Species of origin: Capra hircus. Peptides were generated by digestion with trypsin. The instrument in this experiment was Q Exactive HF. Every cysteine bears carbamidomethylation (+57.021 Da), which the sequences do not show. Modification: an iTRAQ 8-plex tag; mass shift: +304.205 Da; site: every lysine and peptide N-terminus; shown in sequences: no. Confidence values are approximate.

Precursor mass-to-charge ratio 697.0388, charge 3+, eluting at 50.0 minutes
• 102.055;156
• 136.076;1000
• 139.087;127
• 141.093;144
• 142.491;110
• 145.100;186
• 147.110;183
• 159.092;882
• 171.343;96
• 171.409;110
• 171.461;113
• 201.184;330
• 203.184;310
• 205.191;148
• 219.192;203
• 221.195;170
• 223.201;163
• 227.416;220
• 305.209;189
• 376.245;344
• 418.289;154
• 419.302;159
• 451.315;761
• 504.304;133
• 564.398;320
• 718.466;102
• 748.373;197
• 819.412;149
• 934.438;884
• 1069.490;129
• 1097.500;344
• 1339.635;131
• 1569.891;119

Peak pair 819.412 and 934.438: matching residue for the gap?
The spacing comes out at 115.026. That corresponds to aspartate (D), residue mass 115.027.

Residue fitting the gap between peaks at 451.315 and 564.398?
Delta = 113.083; match: leucine or isoleucine (L/I) (residue mass 113.084).

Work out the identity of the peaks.
451.315 -> y1, 564.398 -> y2, 376.245 -> b1, 504.304 -> b2, 748.373 -> b4, 819.412 -> b5, 934.438 -> b6, 1097.500 -> b7, 1339.635 -> b9, 102.055 -> immonium E, 136.076 -> immonium Y, 159.092 -> immonium W, 305.209 -> cleaved tag

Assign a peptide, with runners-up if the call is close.
AQEDADYIEWLK
Match confidence: confident, 99%

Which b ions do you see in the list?
b1, b2, b4, b5, b6, b7 and b9.

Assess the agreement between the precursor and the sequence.
The theoretical m/z is 697.0402, which gives an error of -2.1 ppm.